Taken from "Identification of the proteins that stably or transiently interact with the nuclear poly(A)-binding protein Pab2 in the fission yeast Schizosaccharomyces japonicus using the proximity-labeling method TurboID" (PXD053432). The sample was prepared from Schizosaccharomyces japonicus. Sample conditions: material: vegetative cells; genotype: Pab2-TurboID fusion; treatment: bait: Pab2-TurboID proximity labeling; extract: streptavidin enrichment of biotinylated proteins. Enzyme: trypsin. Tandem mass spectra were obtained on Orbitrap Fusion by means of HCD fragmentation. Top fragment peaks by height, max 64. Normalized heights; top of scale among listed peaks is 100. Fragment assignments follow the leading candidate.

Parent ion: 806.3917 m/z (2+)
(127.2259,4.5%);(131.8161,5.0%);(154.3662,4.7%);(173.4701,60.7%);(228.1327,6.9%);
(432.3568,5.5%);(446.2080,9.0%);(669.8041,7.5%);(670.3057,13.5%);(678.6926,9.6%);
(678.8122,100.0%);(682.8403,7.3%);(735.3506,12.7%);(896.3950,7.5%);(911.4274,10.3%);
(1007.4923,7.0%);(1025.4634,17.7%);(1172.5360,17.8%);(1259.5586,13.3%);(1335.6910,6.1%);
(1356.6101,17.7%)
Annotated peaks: [(911.4274, "y8"), (1025.4634, "y9"), (1172.5360, "y10"), (1259.5586, "y11"), (1356.6101, "y12"), (678.8122, "y12^2"), (735.3506, "y13^2"), (669.8041, "y12-18^2"), (670.3057, "y12-17^2")]
Peptide call: AALPSFNSTFNNSNK
Certainty: 0.90
Modified residues: none; Chemical formula: C70H106N20O24; Calculated mass: 1610.7689 Da; Precursor error: -0.0 ppm; Explained intensity: 61%; Bonds covered: 6 of 14; Protein match: DUF953 family protein (SJAG_00489, B6JVS3); Order not shown by the fragments: S8-K15